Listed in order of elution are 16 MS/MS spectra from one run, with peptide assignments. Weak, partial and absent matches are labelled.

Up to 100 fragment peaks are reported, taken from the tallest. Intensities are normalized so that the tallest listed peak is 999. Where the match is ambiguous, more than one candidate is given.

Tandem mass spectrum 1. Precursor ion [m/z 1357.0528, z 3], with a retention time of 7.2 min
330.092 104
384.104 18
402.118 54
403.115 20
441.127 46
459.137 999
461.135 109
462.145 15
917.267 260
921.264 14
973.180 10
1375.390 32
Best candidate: unknown

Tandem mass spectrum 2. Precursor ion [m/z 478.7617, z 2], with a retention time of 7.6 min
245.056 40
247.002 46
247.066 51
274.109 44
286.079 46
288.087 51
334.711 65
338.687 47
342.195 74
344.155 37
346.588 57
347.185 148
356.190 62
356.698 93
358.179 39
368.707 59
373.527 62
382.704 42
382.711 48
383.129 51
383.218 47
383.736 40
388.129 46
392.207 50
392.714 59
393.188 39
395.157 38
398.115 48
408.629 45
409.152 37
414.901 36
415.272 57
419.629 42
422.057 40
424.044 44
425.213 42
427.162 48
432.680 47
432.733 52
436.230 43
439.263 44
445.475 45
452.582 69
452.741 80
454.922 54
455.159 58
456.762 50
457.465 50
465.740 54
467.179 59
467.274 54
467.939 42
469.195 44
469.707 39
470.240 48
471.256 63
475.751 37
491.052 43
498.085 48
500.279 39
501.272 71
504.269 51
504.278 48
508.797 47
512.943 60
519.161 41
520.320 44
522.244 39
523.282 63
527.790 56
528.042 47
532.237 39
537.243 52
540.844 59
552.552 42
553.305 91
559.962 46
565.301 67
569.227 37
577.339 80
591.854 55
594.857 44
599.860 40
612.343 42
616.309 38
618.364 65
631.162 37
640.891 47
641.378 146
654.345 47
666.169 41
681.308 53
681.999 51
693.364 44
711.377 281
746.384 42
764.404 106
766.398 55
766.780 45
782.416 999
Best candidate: GPKGVNTGAVG, 50%
Interpreted peaks: 344.155 int. NTGA | 347.185 b8-H2O^2 | 356.190 b8^2 | 382.704 b9-H2O^2 | 392.714 y9-H2O^2 | 432.733 b10-NH3^2 | 439.263 b5 | 470.240 p-NH3^2 | 553.305 b6 | 654.345 b7 | 693.364 b8-H2O | 711.377 b8 | 764.404 b9-H2O | 782.416 b9

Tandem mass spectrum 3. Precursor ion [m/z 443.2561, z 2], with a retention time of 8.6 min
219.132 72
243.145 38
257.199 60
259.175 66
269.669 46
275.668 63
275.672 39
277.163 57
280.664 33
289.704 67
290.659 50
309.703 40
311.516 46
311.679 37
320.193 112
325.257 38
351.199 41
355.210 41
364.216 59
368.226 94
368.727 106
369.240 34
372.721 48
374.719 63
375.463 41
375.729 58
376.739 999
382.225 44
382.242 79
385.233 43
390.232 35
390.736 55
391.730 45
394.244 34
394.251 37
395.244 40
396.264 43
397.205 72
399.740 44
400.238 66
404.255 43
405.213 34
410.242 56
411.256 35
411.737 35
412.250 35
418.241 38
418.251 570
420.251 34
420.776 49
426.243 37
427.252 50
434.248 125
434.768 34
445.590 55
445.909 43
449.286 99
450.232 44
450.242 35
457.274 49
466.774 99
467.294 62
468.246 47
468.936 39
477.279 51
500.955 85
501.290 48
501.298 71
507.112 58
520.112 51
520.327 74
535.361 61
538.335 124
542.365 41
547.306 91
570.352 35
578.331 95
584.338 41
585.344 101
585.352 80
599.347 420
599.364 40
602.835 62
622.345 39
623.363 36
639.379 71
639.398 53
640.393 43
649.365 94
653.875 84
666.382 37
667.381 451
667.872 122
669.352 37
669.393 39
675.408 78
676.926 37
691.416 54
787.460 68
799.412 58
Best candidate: (-17.03)-QVKKAELS, 85%
Error: +1.0 ppm
Bonds covered: 6 of 7
Interpreted peaks: 219.132 y2 | 269.669 b5^2 | 382.225 b7-NH3^2 | 390.736 b7^2 | 434.248 p-H2O^2 | 449.286 b4-H2O | 467.294 b4 | 520.327 b5-H2O | 538.335 b5 | 547.306 y5 | 639.379 a6 | 649.365 b6-H2O | 667.381 b6 | 675.408 y6

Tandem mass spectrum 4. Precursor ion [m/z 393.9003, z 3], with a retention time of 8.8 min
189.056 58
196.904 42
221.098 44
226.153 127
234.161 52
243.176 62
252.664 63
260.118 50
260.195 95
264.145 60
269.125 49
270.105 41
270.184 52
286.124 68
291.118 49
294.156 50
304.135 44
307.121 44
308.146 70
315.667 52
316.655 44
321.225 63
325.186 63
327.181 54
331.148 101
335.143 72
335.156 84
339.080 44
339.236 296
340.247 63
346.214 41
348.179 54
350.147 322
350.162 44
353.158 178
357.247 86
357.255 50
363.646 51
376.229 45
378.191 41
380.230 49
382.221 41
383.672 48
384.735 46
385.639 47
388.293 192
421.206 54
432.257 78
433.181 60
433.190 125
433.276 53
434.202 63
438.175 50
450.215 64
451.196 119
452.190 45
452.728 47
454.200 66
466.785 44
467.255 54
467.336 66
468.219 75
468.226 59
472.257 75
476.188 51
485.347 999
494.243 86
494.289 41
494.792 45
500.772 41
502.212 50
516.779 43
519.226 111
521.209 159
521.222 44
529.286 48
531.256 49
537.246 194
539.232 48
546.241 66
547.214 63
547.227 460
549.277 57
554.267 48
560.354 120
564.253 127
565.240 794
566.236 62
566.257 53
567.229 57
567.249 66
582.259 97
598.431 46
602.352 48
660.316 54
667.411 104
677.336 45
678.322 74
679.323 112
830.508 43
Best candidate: QTHTNIPKLK, 95%
Error: +1.6 ppm
Bonds covered: 5 of 9
Interpreted peaks: 243.176 y4^2 | 260.195 y2 | 325.186 int. NIP | 348.179 b6^2 | 350.147 b3-NH3 | 353.158 int. HTN | 388.293 y3 | 450.215 b4-H2O | 451.196 b4-NH3 | 466.785 y8-H2O^2 | 467.336 y4-H2O | 468.219 b4 | 485.347 y4 | 554.267 a5 | 564.253 b5-H2O | 565.240 b5-NH3 | 582.259 b5 | 598.431 y5 | 677.336 b6-H2O | 678.322 b6-NH3

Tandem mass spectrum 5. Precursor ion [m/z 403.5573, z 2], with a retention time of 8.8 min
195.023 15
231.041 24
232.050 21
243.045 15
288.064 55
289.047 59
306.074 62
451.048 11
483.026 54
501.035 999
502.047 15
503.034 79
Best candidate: unknown

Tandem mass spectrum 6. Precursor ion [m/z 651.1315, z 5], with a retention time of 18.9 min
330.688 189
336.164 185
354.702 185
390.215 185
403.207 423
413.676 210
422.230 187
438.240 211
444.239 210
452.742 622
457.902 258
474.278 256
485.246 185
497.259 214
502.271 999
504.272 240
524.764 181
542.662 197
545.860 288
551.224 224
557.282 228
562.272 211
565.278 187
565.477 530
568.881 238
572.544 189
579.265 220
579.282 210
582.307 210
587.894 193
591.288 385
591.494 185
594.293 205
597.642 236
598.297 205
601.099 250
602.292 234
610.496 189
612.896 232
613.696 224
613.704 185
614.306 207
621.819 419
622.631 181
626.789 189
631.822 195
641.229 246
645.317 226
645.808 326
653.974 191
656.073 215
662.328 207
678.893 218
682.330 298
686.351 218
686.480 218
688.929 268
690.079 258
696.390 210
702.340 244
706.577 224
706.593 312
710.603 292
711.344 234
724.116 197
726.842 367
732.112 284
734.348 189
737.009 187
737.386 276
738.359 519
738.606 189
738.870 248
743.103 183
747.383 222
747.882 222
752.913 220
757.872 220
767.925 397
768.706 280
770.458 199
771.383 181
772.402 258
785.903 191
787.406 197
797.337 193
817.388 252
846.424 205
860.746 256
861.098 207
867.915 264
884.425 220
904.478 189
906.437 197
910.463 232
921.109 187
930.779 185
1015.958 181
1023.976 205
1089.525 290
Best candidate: unidentified

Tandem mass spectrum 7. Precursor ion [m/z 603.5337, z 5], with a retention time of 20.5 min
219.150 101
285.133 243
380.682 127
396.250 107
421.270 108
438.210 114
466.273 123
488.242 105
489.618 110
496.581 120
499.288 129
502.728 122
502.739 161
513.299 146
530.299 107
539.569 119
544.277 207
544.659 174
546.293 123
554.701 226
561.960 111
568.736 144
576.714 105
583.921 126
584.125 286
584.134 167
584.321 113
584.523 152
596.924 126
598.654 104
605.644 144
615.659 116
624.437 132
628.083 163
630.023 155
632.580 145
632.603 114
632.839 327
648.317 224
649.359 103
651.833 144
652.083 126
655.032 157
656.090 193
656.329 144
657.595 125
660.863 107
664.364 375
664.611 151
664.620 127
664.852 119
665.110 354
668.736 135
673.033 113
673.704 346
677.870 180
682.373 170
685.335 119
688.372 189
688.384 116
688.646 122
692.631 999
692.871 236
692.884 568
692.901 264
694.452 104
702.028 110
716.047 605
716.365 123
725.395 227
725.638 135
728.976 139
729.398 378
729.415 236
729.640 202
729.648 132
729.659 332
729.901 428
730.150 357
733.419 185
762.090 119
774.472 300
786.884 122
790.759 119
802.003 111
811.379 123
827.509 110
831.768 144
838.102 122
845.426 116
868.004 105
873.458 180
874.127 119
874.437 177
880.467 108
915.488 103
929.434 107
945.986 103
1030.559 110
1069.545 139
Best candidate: VFLKSRHEEHERPPFVAYPHLRIR, 90%
Error: +0.3 ppm
Bonds covered: 8 of 23
Interpreted peaks: 219.150 a2 | 396.250 y6^2 | 499.288 b8^2 | 513.299 y8^2 | 630.023 y15^3 | 673.033 y16^3 | 694.452 y5 | 716.047 y17^3 | 733.419 y12^2 | 774.472 y6-NH3 | 1030.559 b17^2

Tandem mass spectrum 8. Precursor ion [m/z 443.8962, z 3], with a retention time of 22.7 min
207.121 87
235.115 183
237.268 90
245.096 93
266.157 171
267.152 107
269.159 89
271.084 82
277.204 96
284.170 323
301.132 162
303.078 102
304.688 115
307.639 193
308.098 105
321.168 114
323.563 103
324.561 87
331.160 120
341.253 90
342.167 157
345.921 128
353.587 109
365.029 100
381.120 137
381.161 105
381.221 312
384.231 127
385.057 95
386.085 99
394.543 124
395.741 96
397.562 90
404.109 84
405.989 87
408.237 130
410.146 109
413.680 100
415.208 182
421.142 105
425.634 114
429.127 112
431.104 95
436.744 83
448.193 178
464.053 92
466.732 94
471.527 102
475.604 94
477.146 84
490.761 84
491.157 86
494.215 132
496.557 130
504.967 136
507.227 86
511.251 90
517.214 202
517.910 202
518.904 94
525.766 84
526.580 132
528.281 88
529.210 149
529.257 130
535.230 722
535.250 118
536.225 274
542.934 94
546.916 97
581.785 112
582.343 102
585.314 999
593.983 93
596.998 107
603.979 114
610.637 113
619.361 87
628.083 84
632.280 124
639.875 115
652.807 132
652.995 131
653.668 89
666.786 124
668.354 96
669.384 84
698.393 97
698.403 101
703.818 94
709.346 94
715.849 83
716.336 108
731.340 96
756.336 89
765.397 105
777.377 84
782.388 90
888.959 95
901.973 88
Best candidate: HYFSPIGFPHK, 98%
Error: +0.1 ppm
Bonds covered: 7 of 10
Interpreted peaks: 284.170 y2 | 301.132 b2 | 307.639 b5-H2O^2 | 381.221 y3 | 448.193 b3 | 517.214 b4-H2O | 535.230 b4 | 585.314 y5 | 632.280 b5 | 698.403 y6

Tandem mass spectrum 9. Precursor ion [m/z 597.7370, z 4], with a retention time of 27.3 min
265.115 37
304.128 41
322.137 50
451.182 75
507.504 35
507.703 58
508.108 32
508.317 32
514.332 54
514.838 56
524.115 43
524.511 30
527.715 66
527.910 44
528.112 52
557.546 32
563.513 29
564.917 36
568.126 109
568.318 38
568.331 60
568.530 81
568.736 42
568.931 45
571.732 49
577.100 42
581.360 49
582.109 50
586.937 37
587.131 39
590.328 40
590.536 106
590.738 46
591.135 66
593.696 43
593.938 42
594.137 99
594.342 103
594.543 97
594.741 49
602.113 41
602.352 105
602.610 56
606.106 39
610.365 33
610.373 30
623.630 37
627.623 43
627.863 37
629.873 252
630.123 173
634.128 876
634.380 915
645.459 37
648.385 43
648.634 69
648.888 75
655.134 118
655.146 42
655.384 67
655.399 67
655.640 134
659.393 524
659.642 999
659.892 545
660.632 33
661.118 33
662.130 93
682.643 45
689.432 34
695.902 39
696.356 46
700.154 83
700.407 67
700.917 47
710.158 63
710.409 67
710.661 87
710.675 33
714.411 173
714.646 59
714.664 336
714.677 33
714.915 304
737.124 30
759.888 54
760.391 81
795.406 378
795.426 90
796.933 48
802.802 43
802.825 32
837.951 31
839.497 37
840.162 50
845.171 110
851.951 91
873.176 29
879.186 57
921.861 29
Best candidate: unassigned

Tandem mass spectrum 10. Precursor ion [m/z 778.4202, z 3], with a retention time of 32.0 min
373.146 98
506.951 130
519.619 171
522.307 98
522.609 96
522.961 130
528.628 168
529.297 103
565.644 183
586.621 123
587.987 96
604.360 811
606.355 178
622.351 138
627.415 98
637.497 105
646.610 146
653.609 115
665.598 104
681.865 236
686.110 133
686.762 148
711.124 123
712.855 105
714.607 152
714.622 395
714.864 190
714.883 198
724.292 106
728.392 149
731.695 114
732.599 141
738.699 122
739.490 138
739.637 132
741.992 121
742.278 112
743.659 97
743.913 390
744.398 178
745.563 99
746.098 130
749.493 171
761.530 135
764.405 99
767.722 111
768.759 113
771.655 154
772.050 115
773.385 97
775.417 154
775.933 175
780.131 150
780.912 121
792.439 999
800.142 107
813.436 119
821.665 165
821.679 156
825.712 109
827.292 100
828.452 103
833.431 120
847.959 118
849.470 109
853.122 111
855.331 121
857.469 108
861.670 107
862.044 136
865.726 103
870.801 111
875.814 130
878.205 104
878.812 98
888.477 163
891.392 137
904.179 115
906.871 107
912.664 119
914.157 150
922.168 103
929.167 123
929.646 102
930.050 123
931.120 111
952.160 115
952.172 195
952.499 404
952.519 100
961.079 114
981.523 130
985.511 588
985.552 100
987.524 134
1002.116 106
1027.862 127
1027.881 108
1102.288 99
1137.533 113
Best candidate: unknown

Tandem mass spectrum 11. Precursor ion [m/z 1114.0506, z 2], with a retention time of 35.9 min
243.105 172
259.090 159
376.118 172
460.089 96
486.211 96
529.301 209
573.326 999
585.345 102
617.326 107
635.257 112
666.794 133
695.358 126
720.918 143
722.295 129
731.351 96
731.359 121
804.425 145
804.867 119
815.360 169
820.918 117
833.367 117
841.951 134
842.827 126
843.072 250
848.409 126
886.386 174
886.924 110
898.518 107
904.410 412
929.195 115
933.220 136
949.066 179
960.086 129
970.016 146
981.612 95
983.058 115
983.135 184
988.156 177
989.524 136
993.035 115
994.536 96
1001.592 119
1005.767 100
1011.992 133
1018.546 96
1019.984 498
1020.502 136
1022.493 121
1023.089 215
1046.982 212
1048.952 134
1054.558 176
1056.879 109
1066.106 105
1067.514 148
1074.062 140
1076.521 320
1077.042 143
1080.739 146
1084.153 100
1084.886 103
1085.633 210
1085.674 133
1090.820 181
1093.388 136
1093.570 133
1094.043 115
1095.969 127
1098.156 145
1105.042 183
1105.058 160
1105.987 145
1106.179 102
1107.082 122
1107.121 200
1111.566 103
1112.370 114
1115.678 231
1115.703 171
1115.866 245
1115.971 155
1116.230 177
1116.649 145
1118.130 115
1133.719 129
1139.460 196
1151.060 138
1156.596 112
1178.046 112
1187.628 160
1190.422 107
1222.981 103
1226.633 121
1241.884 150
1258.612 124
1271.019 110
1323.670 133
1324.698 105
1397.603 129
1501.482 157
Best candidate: (+42.01)-MDSKESLAPPGRDEVPSSLLG, 90%
Error: +1.3 ppm
Bonds covered: 8 of 20
Interpreted peaks: 376.118 b3 | 486.211 b4-H2O | 573.326 y6 | 815.360 b7-H2O | 833.367 b7 | 886.386 b8-H2O | 904.410 b8 | 970.016 y19^2 | 1019.984 b19^2 | 1054.558 y10-H2O | 1067.514 b20-H2O^2 | 1076.521 b20^2 | 1105.042 p-H2O^2 | 1111.566 y11-H2O | 1226.633 y12 | 1323.670 y13

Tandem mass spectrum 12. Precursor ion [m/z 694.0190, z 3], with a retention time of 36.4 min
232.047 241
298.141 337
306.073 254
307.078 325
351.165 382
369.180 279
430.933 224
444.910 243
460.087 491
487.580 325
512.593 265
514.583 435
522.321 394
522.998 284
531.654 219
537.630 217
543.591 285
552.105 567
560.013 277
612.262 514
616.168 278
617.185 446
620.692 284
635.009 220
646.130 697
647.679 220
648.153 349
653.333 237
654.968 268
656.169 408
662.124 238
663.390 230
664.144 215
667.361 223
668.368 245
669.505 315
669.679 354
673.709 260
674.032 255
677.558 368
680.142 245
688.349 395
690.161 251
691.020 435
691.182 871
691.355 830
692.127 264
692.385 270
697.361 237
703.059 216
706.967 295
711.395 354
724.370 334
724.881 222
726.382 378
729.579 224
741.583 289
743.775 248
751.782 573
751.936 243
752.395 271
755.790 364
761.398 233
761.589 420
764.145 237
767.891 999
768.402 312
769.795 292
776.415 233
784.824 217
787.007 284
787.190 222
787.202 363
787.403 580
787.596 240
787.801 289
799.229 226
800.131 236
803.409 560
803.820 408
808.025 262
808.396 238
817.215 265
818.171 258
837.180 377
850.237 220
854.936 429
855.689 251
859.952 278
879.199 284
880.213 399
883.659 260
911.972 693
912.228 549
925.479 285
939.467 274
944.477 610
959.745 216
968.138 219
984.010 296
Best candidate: no reliable match

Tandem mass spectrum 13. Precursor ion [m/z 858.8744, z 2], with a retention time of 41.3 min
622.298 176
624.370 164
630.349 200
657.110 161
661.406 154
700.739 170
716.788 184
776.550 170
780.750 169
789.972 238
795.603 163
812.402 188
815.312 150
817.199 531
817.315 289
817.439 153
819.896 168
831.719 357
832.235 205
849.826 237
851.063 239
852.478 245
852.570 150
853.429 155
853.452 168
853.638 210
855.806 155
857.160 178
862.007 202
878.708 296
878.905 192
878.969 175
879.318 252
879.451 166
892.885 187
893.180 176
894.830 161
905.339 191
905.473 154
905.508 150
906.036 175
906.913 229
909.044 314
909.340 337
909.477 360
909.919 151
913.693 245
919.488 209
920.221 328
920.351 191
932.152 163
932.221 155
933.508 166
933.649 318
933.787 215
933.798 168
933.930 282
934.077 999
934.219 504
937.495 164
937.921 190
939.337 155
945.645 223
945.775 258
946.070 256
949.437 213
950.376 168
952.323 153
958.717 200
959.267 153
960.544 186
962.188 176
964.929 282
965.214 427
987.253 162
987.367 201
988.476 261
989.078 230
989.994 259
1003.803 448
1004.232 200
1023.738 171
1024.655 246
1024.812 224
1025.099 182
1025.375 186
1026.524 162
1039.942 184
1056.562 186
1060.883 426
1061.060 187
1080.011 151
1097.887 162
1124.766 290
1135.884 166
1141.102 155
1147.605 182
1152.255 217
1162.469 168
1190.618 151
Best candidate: no reliable match

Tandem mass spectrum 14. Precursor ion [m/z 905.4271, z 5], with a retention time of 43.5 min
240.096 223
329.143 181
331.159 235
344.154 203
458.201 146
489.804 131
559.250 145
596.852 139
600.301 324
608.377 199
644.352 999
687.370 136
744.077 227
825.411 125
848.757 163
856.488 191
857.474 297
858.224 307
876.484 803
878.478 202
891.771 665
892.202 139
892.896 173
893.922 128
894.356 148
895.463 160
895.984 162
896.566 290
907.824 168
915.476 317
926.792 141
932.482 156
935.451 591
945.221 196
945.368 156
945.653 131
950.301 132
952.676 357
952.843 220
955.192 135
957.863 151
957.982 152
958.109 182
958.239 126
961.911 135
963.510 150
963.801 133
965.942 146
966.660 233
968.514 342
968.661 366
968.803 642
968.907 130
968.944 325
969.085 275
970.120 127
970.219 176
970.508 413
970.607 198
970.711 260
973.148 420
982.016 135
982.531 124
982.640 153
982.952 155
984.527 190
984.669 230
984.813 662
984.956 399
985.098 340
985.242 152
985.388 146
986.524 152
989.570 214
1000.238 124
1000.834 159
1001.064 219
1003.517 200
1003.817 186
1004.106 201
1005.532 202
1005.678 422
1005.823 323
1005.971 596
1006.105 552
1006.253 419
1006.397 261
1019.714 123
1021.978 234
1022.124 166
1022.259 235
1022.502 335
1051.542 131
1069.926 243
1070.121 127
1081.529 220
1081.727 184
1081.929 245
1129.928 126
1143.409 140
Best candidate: none found

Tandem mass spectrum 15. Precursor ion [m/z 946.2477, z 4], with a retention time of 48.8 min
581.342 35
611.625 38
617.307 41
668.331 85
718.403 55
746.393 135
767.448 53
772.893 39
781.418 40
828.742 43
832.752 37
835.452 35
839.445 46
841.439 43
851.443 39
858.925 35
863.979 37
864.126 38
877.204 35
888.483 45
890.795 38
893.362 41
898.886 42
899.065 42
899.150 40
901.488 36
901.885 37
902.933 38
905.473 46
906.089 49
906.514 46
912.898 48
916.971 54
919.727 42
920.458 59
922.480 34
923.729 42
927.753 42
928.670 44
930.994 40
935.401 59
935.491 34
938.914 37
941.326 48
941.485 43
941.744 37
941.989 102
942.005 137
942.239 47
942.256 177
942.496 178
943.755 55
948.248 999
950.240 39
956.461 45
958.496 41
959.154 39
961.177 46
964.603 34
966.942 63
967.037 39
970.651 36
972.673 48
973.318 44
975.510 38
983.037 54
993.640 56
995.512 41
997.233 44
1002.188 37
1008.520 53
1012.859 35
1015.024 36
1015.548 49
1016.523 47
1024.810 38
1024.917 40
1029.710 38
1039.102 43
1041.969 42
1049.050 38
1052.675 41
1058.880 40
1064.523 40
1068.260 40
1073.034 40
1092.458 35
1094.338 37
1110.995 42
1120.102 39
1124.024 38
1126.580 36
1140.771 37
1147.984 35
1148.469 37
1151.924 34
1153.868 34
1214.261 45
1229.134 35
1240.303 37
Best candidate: not identified

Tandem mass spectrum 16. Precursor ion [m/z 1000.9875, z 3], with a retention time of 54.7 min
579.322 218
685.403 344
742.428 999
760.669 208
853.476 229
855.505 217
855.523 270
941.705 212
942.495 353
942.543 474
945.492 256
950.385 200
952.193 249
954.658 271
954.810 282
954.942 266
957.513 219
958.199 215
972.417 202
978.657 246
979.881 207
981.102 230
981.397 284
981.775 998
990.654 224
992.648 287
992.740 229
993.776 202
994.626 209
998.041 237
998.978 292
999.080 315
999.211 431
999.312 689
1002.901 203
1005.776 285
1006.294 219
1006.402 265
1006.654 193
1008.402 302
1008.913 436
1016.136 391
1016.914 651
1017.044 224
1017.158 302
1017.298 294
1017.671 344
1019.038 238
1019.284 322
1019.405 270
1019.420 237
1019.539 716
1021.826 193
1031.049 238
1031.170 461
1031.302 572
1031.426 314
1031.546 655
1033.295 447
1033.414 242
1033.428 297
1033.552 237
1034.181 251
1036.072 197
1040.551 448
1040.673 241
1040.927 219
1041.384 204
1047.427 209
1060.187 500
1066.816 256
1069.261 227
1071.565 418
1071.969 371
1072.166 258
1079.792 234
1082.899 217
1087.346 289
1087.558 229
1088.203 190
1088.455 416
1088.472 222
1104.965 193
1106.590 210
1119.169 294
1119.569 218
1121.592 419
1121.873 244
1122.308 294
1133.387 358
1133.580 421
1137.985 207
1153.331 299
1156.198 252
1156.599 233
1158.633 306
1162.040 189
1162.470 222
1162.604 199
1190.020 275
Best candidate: no confident match

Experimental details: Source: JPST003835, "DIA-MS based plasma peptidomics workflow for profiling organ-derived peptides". Source species: Mus musculus. Sample conditions: material: kidney; extract: endogenous peptide extract. Measurement was carried out with no protease digestion. The mass spectrometer was timsTOF HT.